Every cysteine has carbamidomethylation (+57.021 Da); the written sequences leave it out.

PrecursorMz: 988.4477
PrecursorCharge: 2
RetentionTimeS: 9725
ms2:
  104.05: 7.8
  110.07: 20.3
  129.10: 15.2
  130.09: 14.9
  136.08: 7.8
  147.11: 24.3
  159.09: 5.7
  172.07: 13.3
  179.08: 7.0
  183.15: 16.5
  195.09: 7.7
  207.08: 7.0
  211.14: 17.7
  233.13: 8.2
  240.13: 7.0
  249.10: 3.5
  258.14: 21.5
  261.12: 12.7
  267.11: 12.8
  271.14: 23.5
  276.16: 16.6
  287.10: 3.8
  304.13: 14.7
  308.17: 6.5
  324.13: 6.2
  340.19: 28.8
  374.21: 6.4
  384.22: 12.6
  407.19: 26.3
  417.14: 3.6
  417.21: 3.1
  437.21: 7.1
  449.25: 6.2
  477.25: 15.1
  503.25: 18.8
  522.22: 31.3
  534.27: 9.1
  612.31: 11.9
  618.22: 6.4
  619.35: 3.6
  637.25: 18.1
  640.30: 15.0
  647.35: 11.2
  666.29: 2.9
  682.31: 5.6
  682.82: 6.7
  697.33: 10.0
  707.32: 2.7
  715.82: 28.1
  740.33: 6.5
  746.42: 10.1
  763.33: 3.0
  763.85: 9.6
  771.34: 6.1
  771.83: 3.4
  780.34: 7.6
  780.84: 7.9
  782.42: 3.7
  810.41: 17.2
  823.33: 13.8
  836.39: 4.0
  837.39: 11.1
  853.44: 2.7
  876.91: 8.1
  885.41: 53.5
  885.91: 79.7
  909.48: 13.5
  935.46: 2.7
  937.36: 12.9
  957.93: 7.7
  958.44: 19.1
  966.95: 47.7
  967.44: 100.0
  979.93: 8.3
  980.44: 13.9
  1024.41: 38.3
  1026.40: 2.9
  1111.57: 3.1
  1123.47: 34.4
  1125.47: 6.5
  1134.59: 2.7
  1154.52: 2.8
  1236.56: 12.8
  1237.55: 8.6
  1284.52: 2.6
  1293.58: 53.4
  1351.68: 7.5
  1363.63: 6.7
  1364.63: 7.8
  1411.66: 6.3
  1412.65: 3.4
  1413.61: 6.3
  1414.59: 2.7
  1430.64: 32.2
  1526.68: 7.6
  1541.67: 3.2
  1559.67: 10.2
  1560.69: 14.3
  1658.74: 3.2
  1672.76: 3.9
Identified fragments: immonium M at 104.05 | immonium H at 110.07 | y1-18 at 129.10 | y1-17 at 130.09 | immonium Y at 136.08 | y1 at 147.11 | immonium W at 159.09 | a1 at 179.08 | int(PI-28) at 183.15 | int(HG) at 195.09 | b1 at 207.08 | int(PI) at 211.14 | int(EH-18) at 249.10 | y2-18 at 258.14 | int(EH) at 267.11 | y2 at 276.16 | b2 at 304.13 | int(HGI) at 308.17 | int(EHG) at 324.13 | int(PIE) at 340.19 | y3 at 407.19 | int(WDD) at 417.14 | b3 at 417.21 | int(IEHG) at 437.21 | int(PIEH) at 477.25 | y4 at 522.22 | int(PIEHG) at 534.27 | y5 at 637.25 | int(PIEHGI) at 647.35 | y12(2+) at 715.82 | b6 at 740.33 | y13-18(2+) at 771.34 | y13-17(2+) at 771.83 | y13(2+) at 780.34 | y13(2+) 13C at 780.84 | y6 at 823.33 | y15-17(2+) at 876.91 | y15(2+) at 885.41 | y15(2+) 13C at 885.91 | y7 at 937.36 | p-17(2+) at 979.93 | p-17(2+) 13C at 980.44 | y8 at 1024.41 | y9 at 1123.47 | y10 at 1236.56 | y11 at 1293.58 | y12-18 at 1412.65 | y12-17 at 1413.61 | y12 at 1430.64 | y13-18 at 1541.67 | y13 at 1559.67 | y14 at 1672.76
Putative peptide: (carb)-YPIEHGIVSNWDDMEK
Certainty: 0.90
Other contenders: none close
PTMs: carbamylation on the N-terminus
Theoretical neutral mass: 1974.8782 Da
Error: +1.4 ppm
Bonds covered: 15 of 15
Observed mass: 1974.881 Da

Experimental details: Cleavage enzyme: trypsin. The instrument in this experiment was Q Exactive.